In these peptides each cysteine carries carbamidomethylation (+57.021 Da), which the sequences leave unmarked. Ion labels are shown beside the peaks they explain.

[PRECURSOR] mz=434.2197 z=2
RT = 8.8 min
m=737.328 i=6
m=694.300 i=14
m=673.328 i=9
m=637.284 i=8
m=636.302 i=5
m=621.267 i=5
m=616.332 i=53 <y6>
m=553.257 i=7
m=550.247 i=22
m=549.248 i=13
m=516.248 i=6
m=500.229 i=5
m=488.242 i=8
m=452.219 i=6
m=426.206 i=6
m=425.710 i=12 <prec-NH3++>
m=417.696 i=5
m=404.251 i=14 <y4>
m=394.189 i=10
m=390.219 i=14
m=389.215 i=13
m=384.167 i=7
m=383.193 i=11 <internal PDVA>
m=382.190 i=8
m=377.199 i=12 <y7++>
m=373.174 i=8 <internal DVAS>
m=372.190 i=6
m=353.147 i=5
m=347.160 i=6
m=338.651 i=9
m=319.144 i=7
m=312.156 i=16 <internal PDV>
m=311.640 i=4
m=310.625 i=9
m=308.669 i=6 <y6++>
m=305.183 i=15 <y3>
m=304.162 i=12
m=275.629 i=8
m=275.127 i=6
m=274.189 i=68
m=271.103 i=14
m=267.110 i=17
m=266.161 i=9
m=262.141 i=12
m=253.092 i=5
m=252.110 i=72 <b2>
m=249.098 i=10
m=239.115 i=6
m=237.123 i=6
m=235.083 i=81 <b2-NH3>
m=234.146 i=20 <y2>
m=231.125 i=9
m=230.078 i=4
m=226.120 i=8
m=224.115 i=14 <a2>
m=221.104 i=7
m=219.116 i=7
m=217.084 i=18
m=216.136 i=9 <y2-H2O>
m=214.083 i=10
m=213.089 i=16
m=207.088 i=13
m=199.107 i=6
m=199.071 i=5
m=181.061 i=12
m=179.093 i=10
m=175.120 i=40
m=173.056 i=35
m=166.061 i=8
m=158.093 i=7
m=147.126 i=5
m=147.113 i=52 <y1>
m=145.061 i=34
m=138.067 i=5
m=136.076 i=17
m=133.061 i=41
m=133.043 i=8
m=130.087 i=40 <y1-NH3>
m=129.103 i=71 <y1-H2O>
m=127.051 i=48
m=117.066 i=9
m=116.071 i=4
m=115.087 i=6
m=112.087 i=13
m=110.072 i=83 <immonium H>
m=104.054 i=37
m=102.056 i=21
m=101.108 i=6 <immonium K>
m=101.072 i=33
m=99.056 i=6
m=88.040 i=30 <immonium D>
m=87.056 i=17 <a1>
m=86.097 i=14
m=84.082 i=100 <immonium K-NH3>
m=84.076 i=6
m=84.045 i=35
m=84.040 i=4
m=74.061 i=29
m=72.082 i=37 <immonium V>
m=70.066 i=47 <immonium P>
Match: NHPDVASK
Chance of being right: 99%
Elemental formula: C36H58N12O13; Calculated mass: 866.4246 Da; Precursor error: +0.2 ppm; Explained intensity: 46%; Bonds covered: 6 of 7; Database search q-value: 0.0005

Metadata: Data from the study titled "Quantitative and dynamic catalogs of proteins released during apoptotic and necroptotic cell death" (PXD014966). The sample is from Homo sapiens. Digestion enzyme: trypsin. Peptides were fragmented with HCD.